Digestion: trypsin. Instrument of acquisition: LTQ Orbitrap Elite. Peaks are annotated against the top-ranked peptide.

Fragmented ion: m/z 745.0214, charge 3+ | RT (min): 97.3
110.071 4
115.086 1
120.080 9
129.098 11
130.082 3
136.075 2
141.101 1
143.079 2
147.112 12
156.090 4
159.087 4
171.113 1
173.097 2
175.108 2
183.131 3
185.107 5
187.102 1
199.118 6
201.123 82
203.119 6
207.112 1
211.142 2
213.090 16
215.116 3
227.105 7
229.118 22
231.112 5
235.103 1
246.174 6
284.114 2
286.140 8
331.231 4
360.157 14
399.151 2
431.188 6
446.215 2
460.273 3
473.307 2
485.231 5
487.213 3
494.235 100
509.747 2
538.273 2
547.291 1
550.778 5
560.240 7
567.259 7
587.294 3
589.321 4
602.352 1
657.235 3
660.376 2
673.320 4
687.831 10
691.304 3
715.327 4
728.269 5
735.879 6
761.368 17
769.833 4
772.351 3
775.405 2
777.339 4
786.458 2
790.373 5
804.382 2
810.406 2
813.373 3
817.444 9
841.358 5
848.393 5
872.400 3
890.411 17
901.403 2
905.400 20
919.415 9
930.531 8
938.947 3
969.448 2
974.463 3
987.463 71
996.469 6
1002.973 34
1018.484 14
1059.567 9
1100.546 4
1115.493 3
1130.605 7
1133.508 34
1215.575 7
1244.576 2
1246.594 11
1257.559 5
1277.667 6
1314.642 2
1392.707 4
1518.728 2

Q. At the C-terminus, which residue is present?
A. Lysine (K)

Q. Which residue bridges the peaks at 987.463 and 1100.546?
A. The spacing comes out at 113.083. That corresponds to leucine or isoleucine (L/I), residue mass 113.084.

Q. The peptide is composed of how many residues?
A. 21 residues long.

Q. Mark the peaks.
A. {"147.112": "y1 +K", "331.231": "y3 +AL", "460.273": "y4 +E", "589.321": "y5 +E", "761.368": "y7 +GD", "890.411": "y8 +E", "987.463": "y9 +P", "494.235": "y9++", "1100.546": "y10 +L", "550.778": "y10++", "1215.575": "y11 +D", "1314.642": "y12 +V", "1518.728": "y14 +GF", "938.947": "y17++ +DDK", "974.463": "y18++ +A", "1002.973": "y19++ +G", "229.118": "b2 +DI", "286.140": "b3 +G", "715.327": "b7", "772.351": "b8 +G", "919.415": "b9 +F", "1018.484": "b10 +V", "509.747": "b10++", "1133.508": "b11 +D", "567.259": "b11++", "1246.594": "b12 +L", "872.400": "y8-H2O", "969.448": "y9-H2O", "485.231": "y9-H2O++", "901.403": "b9-H2O", "1115.493": "b11-H2O", "201.123": "a2", "171.113": "int IG", "211.142": "int LP", "399.151": "int PEGD", "657.235": "int PEGDEE", "120.080": "imm(F)"}

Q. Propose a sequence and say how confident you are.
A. DIGADDKGFVDLPEGDEEALK (very strong)

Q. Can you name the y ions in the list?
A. y1, y3, y4, y5, y7, y8, y9, y10, y11, y12, y14, y17, y18 and y19.